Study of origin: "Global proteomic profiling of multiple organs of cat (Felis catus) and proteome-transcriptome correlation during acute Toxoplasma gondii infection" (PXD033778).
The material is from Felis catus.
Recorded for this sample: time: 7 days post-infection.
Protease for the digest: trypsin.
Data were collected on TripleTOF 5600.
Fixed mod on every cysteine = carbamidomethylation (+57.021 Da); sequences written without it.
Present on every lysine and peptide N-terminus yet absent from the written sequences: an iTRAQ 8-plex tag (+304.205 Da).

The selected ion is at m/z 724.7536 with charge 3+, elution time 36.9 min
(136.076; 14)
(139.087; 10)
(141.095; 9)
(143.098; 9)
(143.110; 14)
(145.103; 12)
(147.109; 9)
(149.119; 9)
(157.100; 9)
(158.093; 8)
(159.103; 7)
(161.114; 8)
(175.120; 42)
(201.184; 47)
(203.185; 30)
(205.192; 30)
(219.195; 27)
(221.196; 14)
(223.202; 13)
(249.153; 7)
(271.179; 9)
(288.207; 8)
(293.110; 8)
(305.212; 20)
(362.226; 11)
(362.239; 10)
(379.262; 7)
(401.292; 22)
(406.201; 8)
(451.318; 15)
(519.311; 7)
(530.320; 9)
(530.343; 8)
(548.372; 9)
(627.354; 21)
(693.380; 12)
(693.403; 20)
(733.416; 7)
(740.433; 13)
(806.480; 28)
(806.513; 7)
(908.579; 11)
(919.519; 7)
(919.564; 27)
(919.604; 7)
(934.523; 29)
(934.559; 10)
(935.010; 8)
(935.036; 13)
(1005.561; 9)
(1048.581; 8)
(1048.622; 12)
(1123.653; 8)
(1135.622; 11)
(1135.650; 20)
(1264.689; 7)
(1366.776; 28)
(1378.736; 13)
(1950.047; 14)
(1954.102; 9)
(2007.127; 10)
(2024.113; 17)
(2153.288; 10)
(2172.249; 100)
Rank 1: GKNESELLYELLR [99%]
Modified residues: only the fixed ones | Molecular formula: C83[13C]14H162N24[15N]2O29 | Calculated monoisotopic mass: 2171.2411 Da | Intensity explained: 49% | Cleavages seen: 12 of 12 | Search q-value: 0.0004 | Taxon: Felis catus | Residues whose order the peaks leave open: none
Assigned peaks: y1+ +R = 175.120 | y2+ +L = 288.207 | y3+ +L = 401.292 | y4+ +E = 530.320 | y5+ +Y = 693.403 | y6+ +L = 806.480 | y7+ +L = 919.564 | y8+ +E = 1048.622 | y9+ +S = 1135.622 | y10+ +E = 1264.689 | y11+ +N = 1378.736 | b1+ +G = 362.239 | b3+ +KN = 908.579 | b4++ +E = 519.311 | b6++ +SE = 627.354 | b7+ +L = 1366.776 | b8++ +L = 740.433 | y1-NH3+ = 158.093 | y2-NH3+ = 271.179 | b11-NH3++ = 934.523 | p+ = 2172.249 | int. LYE = 406.201 | imm. Y = 136.076 | cleaved tag = 305.212